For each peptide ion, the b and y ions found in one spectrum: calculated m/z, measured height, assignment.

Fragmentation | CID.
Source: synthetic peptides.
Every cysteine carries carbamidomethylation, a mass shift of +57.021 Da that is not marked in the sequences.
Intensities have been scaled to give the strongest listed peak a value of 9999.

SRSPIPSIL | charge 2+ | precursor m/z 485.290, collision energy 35
mass: 214.616 | i: 4 | annotation: b4^2
mass: 244.140 | i: 73 | annotation: b2
mass: 245.186 | i: 287 | annotation: y2
mass: 271.158 | i: 14 | annotation: b5^2
mass: 319.685 | i: 60 | annotation: b6^2
mass: 331.172 | i: 45 | annotation: b3
mass: 332.218 | i: 73 | annotation: y3
mass: 363.201 | i: 120 | annotation: b7^2
mass: 419.743 | i: 9999 | annotation: b8^2
mass: 428.225 | i: 56 | annotation: b4
mass: 429.271 | i: 5932 | annotation: y4
mass: 541.309 | i: 6616 | annotation: b5
mass: 542.355 | i: 1960 | annotation: y5
mass: 638.362 | i: 105 | annotation: b6
mass: 639.408 | i: 96 | annotation: y6
mass: 725.394 | i: 594 | annotation: b7
mass: 726.440 | i: 371 | annotation: y7
mass: 838.478 | i: 1086 | annotation: b8
mass: 882.541 | i: 1 | annotation: y8

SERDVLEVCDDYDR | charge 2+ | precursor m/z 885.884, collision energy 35
mass: 373.183 | i: 622 | annotation: b3
mass: 415.206 | i: 304 | annotation: b7^2
mass: 453.209 | i: 7699 | annotation: y3
mass: 488.210 | i: 2634 | annotation: b4
mass: 568.236 | i: 7245 | annotation: y4
mass: 587.278 | i: 2868 | annotation: b5
mass: 592.748 | i: 416 | annotation: y9^2
mass: 602.269 | i: 828 | annotation: b10^2
mass: 642.282 | i: 1551 | annotation: y10^2
mass: 683.263 | i: 2023 | annotation: y5
mass: 700.362 | i: 1754 | annotation: b6
mass: 741.314 | i: 791 | annotation: b12^2
mass: 777.846 | i: 3051 | annotation: y12^2
mass: 798.828 | i: 735 | annotation: b13^2
mass: 829.405 | i: 5654 | annotation: b7
mass: 842.368 | i: 8100 | annotation: y13^2
mass: 843.294 | i: 4333 | annotation: y6
mass: 928.473 | i: 2302 | annotation: b8
mass: 942.362 | i: 7231 | annotation: y7
mass: 1071.405 | i: 2273 | annotation: y8
mass: 1088.504 | i: 596 | annotation: b9
mass: 1184.489 | i: 2023 | annotation: y9
mass: 1203.531 | i: 8881 | annotation: b10
mass: 1283.557 | i: 2468 | annotation: y10
mass: 1318.558 | i: 9999 | annotation: b11
mass: 1398.584 | i: 2578 | annotation: y11
mass: 1481.621 | i: 129 | annotation: b12
mass: 1596.648 | i: 5073 | annotation: b13

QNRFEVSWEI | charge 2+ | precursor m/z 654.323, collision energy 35
mass: 243.109 | i: 1301 | annotation: b2
mass: 261.145 | i: 662 | annotation: y2
mass: 338.164 | i: 15 | annotation: b5^2
mass: 399.210 | i: 230 | annotation: b3
mass: 431.214 | i: 84 | annotation: b7^2
mass: 447.224 | i: 700 | annotation: y3
mass: 524.254 | i: 606 | annotation: b8^2
mass: 533.272 | i: 112 | annotation: y8^2
mass: 534.256 | i: 1393 | annotation: y4
mass: 546.278 | i: 215 | annotation: b4
mass: 588.775 | i: 9999 | annotation: b9^2
mass: 590.293 | i: 303 | annotation: y9^2
mass: 633.324 | i: 620 | annotation: y5
mass: 675.321 | i: 828 | annotation: b5
mass: 762.367 | i: 121 | annotation: y6
mass: 774.389 | i: 3425 | annotation: b6
mass: 861.421 | i: 1432 | annotation: b7
mass: 909.435 | i: 159 | annotation: y7
mass: 1047.501 | i: 2690 | annotation: b8
mass: 1065.536 | i: 140 | annotation: y8
mass: 1176.543 | i: 227 | annotation: b9
mass: 1179.579 | i: 9 | annotation: y9

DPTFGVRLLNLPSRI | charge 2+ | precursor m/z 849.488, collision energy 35
mass: 288.203 | i: 14 | annotation: y2
mass: 314.135 | i: 10 | annotation: b3
mass: 375.235 | i: 9 | annotation: y3
mass: 387.201 | i: 13 | annotation: b7^2
mass: 461.203 | i: 9 | annotation: b4
mass: 463.295 | i: 1 | annotation: y8^2
mass: 472.288 | i: 263 | annotation: y4
mass: 500.285 | i: 41 | annotation: b9^2
mass: 518.225 | i: 19 | annotation: b5
mass: 541.346 | i: 17 | annotation: y9^2
mass: 557.306 | i: 10 | annotation: b10^2
mass: 585.372 | i: 123 | annotation: y5
mass: 590.880 | i: 21 | annotation: y10^2
mass: 613.848 | i: 11 | annotation: b11^2
mass: 617.293 | i: 71 | annotation: b6
mass: 619.391 | i: 69 | annotation: y11^2
mass: 662.375 | i: 5 | annotation: b12^2
mass: 692.925 | i: 142 | annotation: y12^2
mass: 699.415 | i: 158 | annotation: y6
mass: 705.891 | i: 35 | annotation: b13^2
mass: 743.449 | i: 660 | annotation: y13^2
mass: 773.394 | i: 21 | annotation: b7
mass: 791.975 | i: 9999 | annotation: y14^2
mass: 812.499 | i: 161 | annotation: y7
mass: 886.478 | i: 15 | annotation: b8
mass: 925.583 | i: 229 | annotation: y8
mass: 999.562 | i: 87 | annotation: b9
mass: 1081.684 | i: 10 | annotation: y9
mass: 1113.605 | i: 84 | annotation: b10
mass: 1180.752 | i: 10 | annotation: y10
mass: 1226.689 | i: 206 | annotation: b11
mass: 1237.774 | i: 8 | annotation: y11
mass: 1384.842 | i: 1 | annotation: y12
mass: 1410.774 | i: 15 | annotation: b13
mass: 1485.890 | i: 1 | annotation: y13
mass: 1582.943 | i: 1 | annotation: y14

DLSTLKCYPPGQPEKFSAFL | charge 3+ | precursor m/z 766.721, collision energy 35
mass: 229.118 | i: 182 | annotation: b2
mass: 279.170 | i: 816 | annotation: y2
mass: 316.150 | i: 255 | annotation: b3
mass: 350.207 | i: 129 | annotation: y3
mass: 417.198 | i: 67 | annotation: b4
mass: 421.226 | i: 32 | annotation: y7^2
mass: 437.239 | i: 121 | annotation: y4
mass: 469.753 | i: 2673 | annotation: y8^2
mass: 491.239 | i: 136 | annotation: b8^2
mass: 530.282 | i: 627 | annotation: b5
mass: 533.782 | i: 194 | annotation: y9^2
mass: 539.766 | i: 721 | annotation: b9^2
mass: 562.293 | i: 95 | annotation: y10^2
mass: 584.308 | i: 181 | annotation: y5
mass: 588.292 | i: 306 | annotation: b10^2
mass: 610.819 | i: 436 | annotation: y11^2
mass: 616.803 | i: 378 | annotation: b11^2
mass: 658.377 | i: 385 | annotation: b6
mass: 659.346 | i: 8446 | annotation: y12^2
mass: 680.832 | i: 8393 | annotation: b12^2
mass: 712.403 | i: 510 | annotation: y6
mass: 729.358 | i: 743 | annotation: b13^2
mass: 740.877 | i: 453 | annotation: y13^2
mass: 793.880 | i: 76 | annotation: b14^2
mass: 818.408 | i: 173 | annotation: b7
mass: 820.893 | i: 404 | annotation: y14^2
mass: 841.445 | i: 376 | annotation: y7
mass: 857.927 | i: 456 | annotation: b15^2
mass: 884.940 | i: 377 | annotation: y15^2
mass: 931.461 | i: 622 | annotation: b16^2
mass: 938.498 | i: 8290 | annotation: y8
mass: 941.482 | i: 800 | annotation: y16^2
mass: 974.977 | i: 1063 | annotation: b17^2
mass: 981.471 | i: 5205 | annotation: b8
mass: 992.006 | i: 936 | annotation: y17^2
mass: 1010.496 | i: 9999 | annotation: b18^2
mass: 1035.522 | i: 2236 | annotation: y18^2
mass: 1066.557 | i: 388 | annotation: y9
mass: 1078.524 | i: 426 | annotation: b9
mass: 1084.030 | i: 6244 | annotation: b19^2
mass: 1123.578 | i: 182 | annotation: y10
mass: 1175.577 | i: 45 | annotation: b10
mass: 1220.631 | i: 572 | annotation: y11
mass: 1232.598 | i: 319 | annotation: b11
mass: 1317.684 | i: 48 | annotation: y12
mass: 1360.657 | i: 721 | annotation: b12

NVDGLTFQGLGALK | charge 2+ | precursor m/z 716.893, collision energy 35
mass: 214.119 | i: 423 | annotation: b2
mass: 260.197 | i: 385 | annotation: y2
mass: 329.146 | i: 352 | annotation: b3
mass: 331.234 | i: 554 | annotation: y3
mass: 343.713 | i: 8 | annotation: y7^2
mass: 386.167 | i: 348 | annotation: b4
mass: 388.255 | i: 1932 | annotation: y4
mass: 499.251 | i: 2352 | annotation: b5
mass: 501.340 | i: 500 | annotation: y5
mass: 524.313 | i: 52 | annotation: y10^2
mass: 552.824 | i: 56 | annotation: y11^2
mass: 558.361 | i: 3571 | annotation: y6
mass: 600.299 | i: 1570 | annotation: b6
mass: 610.338 | i: 1032 | annotation: y12^2
mass: 659.872 | i: 382 | annotation: y13^2
mass: 686.420 | i: 2517 | annotation: y7
mass: 747.367 | i: 676 | annotation: b7
mass: 833.488 | i: 4802 | annotation: y8
mass: 875.426 | i: 1600 | annotation: b8
mass: 932.447 | i: 247 | annotation: b9
mass: 934.536 | i: 9999 | annotation: y9
mass: 1045.531 | i: 1285 | annotation: b10
mass: 1047.620 | i: 768 | annotation: y10
mass: 1102.553 | i: 743 | annotation: b11
mass: 1104.641 | i: 2248 | annotation: y11
mass: 1173.590 | i: 782 | annotation: b12
mass: 1219.668 | i: 6493 | annotation: y12
mass: 1286.674 | i: 1167 | annotation: b13

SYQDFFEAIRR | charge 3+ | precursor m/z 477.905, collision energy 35
mass: 166.114 | i: 8 | annotation: y2^2
mass: 175.119 | i: 47 | annotation: y1
mass: 251.103 | i: 3613 | annotation: b2
mass: 258.174 | i: 138 | annotation: y4^2
mass: 322.696 | i: 157 | annotation: y5^2
mass: 331.220 | i: 27 | annotation: y2
mass: 379.161 | i: 355 | annotation: b3
mass: 396.230 | i: 652 | annotation: y6^2
mass: 444.304 | i: 38 | annotation: y3
mass: 494.188 | i: 167 | annotation: b4
mass: 515.341 | i: 41 | annotation: y4
mass: 527.277 | i: 9999 | annotation: y8^2
mass: 629.299 | i: 24 | annotation: b10^2
mass: 641.257 | i: 92 | annotation: b5
mass: 644.384 | i: 10 | annotation: y5
mass: 672.838 | i: 1299 | annotation: y10^2
mass: 788.325 | i: 17 | annotation: b6
mass: 791.452 | i: 5 | annotation: y6
mass: 917.368 | i: 18 | annotation: b7
mass: 988.405 | i: 2 | annotation: b8

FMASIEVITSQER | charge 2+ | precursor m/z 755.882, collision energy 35
mass: 279.116 | i: 705 | annotation: b2
mass: 304.162 | i: 1172 | annotation: y2
mass: 350.153 | i: 648 | annotation: b3
mass: 367.196 | i: 42 | annotation: y6^2
mass: 432.220 | i: 2768 | annotation: y3
mass: 437.185 | i: 579 | annotation: b4
mass: 481.251 | i: 53 | annotation: y8^2
mass: 519.252 | i: 8197 | annotation: y4
mass: 537.793 | i: 30 | annotation: y9^2
mass: 550.269 | i: 1284 | annotation: b5
mass: 581.309 | i: 64 | annotation: y10^2
mass: 616.828 | i: 934 | annotation: y11^2
mass: 620.300 | i: 9355 | annotation: y5
mass: 679.312 | i: 1394 | annotation: b6
mass: 682.348 | i: 307 | annotation: y12^2
mass: 733.384 | i: 7787 | annotation: y6
mass: 778.380 | i: 1507 | annotation: b7
mass: 832.452 | i: 4660 | annotation: y7
mass: 891.464 | i: 3205 | annotation: b8
mass: 961.495 | i: 9999 | annotation: y8
mass: 992.512 | i: 2578 | annotation: b9
mass: 1074.579 | i: 2012 | annotation: y9
mass: 1079.544 | i: 923 | annotation: b10
mass: 1161.611 | i: 2047 | annotation: y10
mass: 1207.603 | i: 1143 | annotation: b11
mass: 1232.648 | i: 2810 | annotation: y11
mass: 1336.645 | i: 809 | annotation: b12
mass: 1363.689 | i: 69 | annotation: y12

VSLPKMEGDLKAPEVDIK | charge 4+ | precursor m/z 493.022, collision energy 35
mass: 147.113 | i: 82 | annotation: y1
mass: 187.108 | i: 471 | annotation: b2
mass: 188.116 | i: 45 | annotation: y3^2
mass: 260.197 | i: 1511 | annotation: y2
mass: 263.173 | i: 30 | annotation: b5^2
mass: 300.192 | i: 100 | annotation: b3
mass: 300.511 | i: 100 | annotation: y8^3
mass: 302.171 | i: 32 | annotation: y5^2
mass: 338.206 | i: 33 | annotation: y9^3
mass: 350.697 | i: 143 | annotation: y6^2
mass: 375.224 | i: 38 | annotation: y3
mass: 376.548 | i: 48 | annotation: y10^3
mass: 386.216 | i: 283 | annotation: y7^2
mass: 393.215 | i: 120 | annotation: b7^2
mass: 397.245 | i: 81 | annotation: b4
mass: 400.222 | i: 85 | annotation: b11^3
mass: 421.726 | i: 122 | annotation: b8^2
mass: 423.901 | i: 69 | annotation: b12^3
mass: 438.570 | i: 98 | annotation: y12^3
mass: 450.263 | i: 230 | annotation: y8^2
mass: 482.250 | i: 356 | annotation: y13^3
mass: 499.266 | i: 74 | annotation: b14^3
mass: 506.806 | i: 1341 | annotation: y9^2
mass: 524.948 | i: 376 | annotation: y14^3
mass: 525.340 | i: 376 | annotation: b5
mass: 532.289 | i: 184 | annotation: b15^3
mass: 570.631 | i: 3032 | annotation: b16^3
mass: 592.830 | i: 444 | annotation: y11^2
mass: 594.994 | i: 3840 | annotation: y16^3
mass: 599.829 | i: 221 | annotation: b11^2
mass: 603.335 | i: 74 | annotation: y5
mass: 624.005 | i: 9999 | annotation: y17^3
mass: 635.347 | i: 154 | annotation: b12^2
mass: 656.380 | i: 146 | annotation: b6
mass: 657.351 | i: 247 | annotation: y12^2
mass: 683.874 | i: 107 | annotation: b13^2
mass: 700.388 | i: 378 | annotation: y6
mass: 722.871 | i: 181 | annotation: y13^2
mass: 748.395 | i: 577 | annotation: b14^2
mass: 771.425 | i: 316 | annotation: y7
mass: 785.423 | i: 64 | annotation: b7
mass: 797.929 | i: 56 | annotation: b15^2
mass: 835.445 | i: 123 | annotation: y15^2
mass: 842.444 | i: 33 | annotation: b8
mass: 855.443 | i: 77 | annotation: b16^2
mass: 899.520 | i: 39 | annotation: y8
mass: 957.471 | i: 20 | annotation: b9
mass: 1070.555 | i: 30 | annotation: b10

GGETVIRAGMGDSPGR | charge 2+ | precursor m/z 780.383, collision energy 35
mass: 232.140 | i: 38 | annotation: y2
mass: 244.093 | i: 28 | annotation: b3
mass: 329.193 | i: 337 | annotation: y3
mass: 345.140 | i: 76 | annotation: b4
mass: 416.225 | i: 7348 | annotation: y4
mass: 421.230 | i: 15 | annotation: b9^2
mass: 424.190 | i: 26 | annotation: y9^2
mass: 444.209 | i: 134 | annotation: b5
mass: 502.241 | i: 100 | annotation: y10^2
mass: 515.261 | i: 50 | annotation: b11^2
mass: 531.252 | i: 85 | annotation: y5
mass: 557.293 | i: 97 | annotation: b6
mass: 558.783 | i: 82 | annotation: y11^2
mass: 588.274 | i: 259 | annotation: y6
mass: 608.317 | i: 153 | annotation: y12^2
mass: 616.290 | i: 92 | annotation: b13^2
mass: 658.841 | i: 2824 | annotation: y13^2
mass: 693.328 | i: 58 | annotation: b15^2
mass: 713.394 | i: 613 | annotation: b7
mass: 719.314 | i: 197 | annotation: y7
mass: 723.362 | i: 215 | annotation: y14^2
mass: 776.336 | i: 36 | annotation: y8
mass: 784.431 | i: 18 | annotation: b8
mass: 841.453 | i: 136 | annotation: b9
mass: 847.373 | i: 860 | annotation: y9
mass: 972.493 | i: 235 | annotation: b10
mass: 1003.474 | i: 42 | annotation: y10
mass: 1029.515 | i: 142 | annotation: b11
mass: 1116.558 | i: 74 | annotation: y11
mass: 1144.542 | i: 9999 | annotation: b12
mass: 1215.626 | i: 54 | annotation: y12
mass: 1231.574 | i: 676 | annotation: b13
mass: 1316.674 | i: 6 | annotation: y13
mass: 1328.626 | i: 24 | annotation: b14
mass: 1385.648 | i: 253 | annotation: b15

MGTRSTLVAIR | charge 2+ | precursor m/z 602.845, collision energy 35
mass: 175.119 | i: 2297 | annotation: y1
mass: 189.069 | i: 155 | annotation: b2
mass: 267.129 | i: 177 | annotation: b5^2
mass: 286.200 | i: 192 | annotation: y5^2
mass: 288.203 | i: 816 | annotation: y2
mass: 290.117 | i: 605 | annotation: b3
mass: 359.240 | i: 2420 | annotation: y3
mass: 374.195 | i: 219 | annotation: b7^2
mass: 380.240 | i: 327 | annotation: y7^2
mass: 446.218 | i: 2114 | annotation: b4
mass: 458.290 | i: 3156 | annotation: y8^2
mass: 458.309 | i: 3156 | annotation: y4
mass: 459.247 | i: 1014 | annotation: b9^2
mass: 508.814 | i: 810 | annotation: y9^2
mass: 515.789 | i: 717 | annotation: b10^2
mass: 533.250 | i: 745 | annotation: b5
mass: 537.325 | i: 1490 | annotation: y10^2
mass: 571.393 | i: 7782 | annotation: y5
mass: 634.298 | i: 1015 | annotation: b6
mass: 672.440 | i: 3108 | annotation: y6
mass: 747.382 | i: 1847 | annotation: b7
mass: 759.472 | i: 8891 | annotation: y7
mass: 846.450 | i: 5561 | annotation: b8
mass: 915.573 | i: 598 | annotation: y8
mass: 917.487 | i: 9999 | annotation: b9
mass: 1016.621 | i: 44 | annotation: y9
mass: 1030.571 | i: 9613 | annotation: b10
mass: 1073.643 | i: 109 | annotation: y10

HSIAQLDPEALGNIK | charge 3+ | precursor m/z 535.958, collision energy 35
mass: 205.113 | i: 13 | annotation: b4^2
mass: 216.134 | i: 7 | annotation: y4^2
mass: 225.098 | i: 256 | annotation: b2
mass: 260.197 | i: 410 | annotation: y2
mass: 269.143 | i: 307 | annotation: b5^2
mass: 272.676 | i: 47 | annotation: y5^2
mass: 308.195 | i: 82 | annotation: y6^2
mass: 325.685 | i: 1001 | annotation: b6^2
mass: 338.182 | i: 184 | annotation: b3
mass: 372.716 | i: 9 | annotation: y7^2
mass: 374.240 | i: 554 | annotation: y3
mass: 383.198 | i: 2436 | annotation: b7^2
mass: 409.219 | i: 711 | annotation: b4
mass: 421.243 | i: 9999 | annotation: y8^2
mass: 431.261 | i: 2793 | annotation: y4
mass: 478.756 | i: 1133 | annotation: y9^2
mass: 496.246 | i: 548 | annotation: b9^2
mass: 537.278 | i: 6 | annotation: b5
mass: 544.345 | i: 738 | annotation: y5
mass: 588.306 | i: 2529 | annotation: b11^2
mass: 615.382 | i: 947 | annotation: y6
mass: 616.817 | i: 592 | annotation: b12^2
mass: 650.362 | i: 688 | annotation: b6
mass: 673.839 | i: 3288 | annotation: b13^2
mass: 691.388 | i: 48 | annotation: y13^2
mass: 730.381 | i: 626 | annotation: b14^2
mass: 734.904 | i: 21 | annotation: y14^2
mass: 744.425 | i: 231 | annotation: y7
mass: 765.389 | i: 6323 | annotation: b7
mass: 841.478 | i: 4231 | annotation: y8
mass: 862.442 | i: 6 | annotation: b8
mass: 956.505 | i: 327 | annotation: y9
mass: 991.484 | i: 58 | annotation: b9
mass: 1062.521 | i: 355 | annotation: b10
mass: 1069.589 | i: 55 | annotation: y10

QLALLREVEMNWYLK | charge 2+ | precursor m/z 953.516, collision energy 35
mass: 313.187 | i: 127 | annotation: b3
mass: 423.260 | i: 421 | annotation: y3
mass: 426.271 | i: 125 | annotation: b4
mass: 462.287 | i: 42 | annotation: b8^2
mass: 492.236 | i: 66 | annotation: y7^2
mass: 539.355 | i: 96 | annotation: b5
mass: 592.329 | i: 136 | annotation: b10^2
mass: 606.292 | i: 234 | annotation: y9^2
mass: 609.340 | i: 485 | annotation: y4
mass: 649.350 | i: 136 | annotation: b11^2
mass: 684.342 | i: 341 | annotation: y10^2
mass: 695.456 | i: 560 | annotation: b6
mass: 723.382 | i: 510 | annotation: y5
mass: 742.390 | i: 649 | annotation: b12^2
mass: 797.427 | i: 398 | annotation: y12^2
mass: 824.499 | i: 684 | annotation: b7
mass: 832.945 | i: 607 | annotation: y13^2
mass: 854.423 | i: 731 | annotation: y6
mass: 880.464 | i: 539 | annotation: b14^2
mass: 889.487 | i: 9999 | annotation: y14^2
mass: 923.567 | i: 3933 | annotation: b8
mass: 983.466 | i: 125 | annotation: y7
mass: 1052.610 | i: 691 | annotation: b9
mass: 1082.534 | i: 298 | annotation: y8
mass: 1183.650 | i: 504 | annotation: b10
mass: 1211.577 | i: 415 | annotation: y9
mass: 1297.693 | i: 456 | annotation: b11
mass: 1367.678 | i: 180 | annotation: y10
mass: 1480.762 | i: 45 | annotation: y11
mass: 1483.773 | i: 529 | annotation: b12
mass: 1593.846 | i: 118 | annotation: y12
mass: 1646.836 | i: 398 | annotation: b13
mass: 1664.883 | i: 350 | annotation: y13
mass: 1759.920 | i: 277 | annotation: b14
mass: 1777.967 | i: 30 | annotation: y14

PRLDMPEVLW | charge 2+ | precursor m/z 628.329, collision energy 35
mass: 205.097 | i: 3423 | annotation: y1
mass: 254.161 | i: 205 | annotation: b2
mass: 307.160 | i: 30 | annotation: b5^2
mass: 318.181 | i: 3713 | annotation: y2
mass: 367.245 | i: 151 | annotation: b3
mass: 417.250 | i: 405 | annotation: y3
mass: 420.208 | i: 773 | annotation: b7^2
mass: 469.742 | i: 8075 | annotation: b8^2
mass: 482.272 | i: 1380 | annotation: b4
mass: 526.284 | i: 9999 | annotation: b9^2
mass: 546.292 | i: 354 | annotation: y4
mass: 613.313 | i: 3337 | annotation: b5
mass: 643.345 | i: 1593 | annotation: y5
mass: 710.365 | i: 331 | annotation: b6
mass: 774.385 | i: 596 | annotation: y6
mass: 839.408 | i: 2026 | annotation: b7
mass: 889.412 | i: 154 | annotation: y7
mass: 938.476 | i: 9018 | annotation: b8
mass: 1002.496 | i: 60 | annotation: y8
mass: 1051.560 | i: 8861 | annotation: b9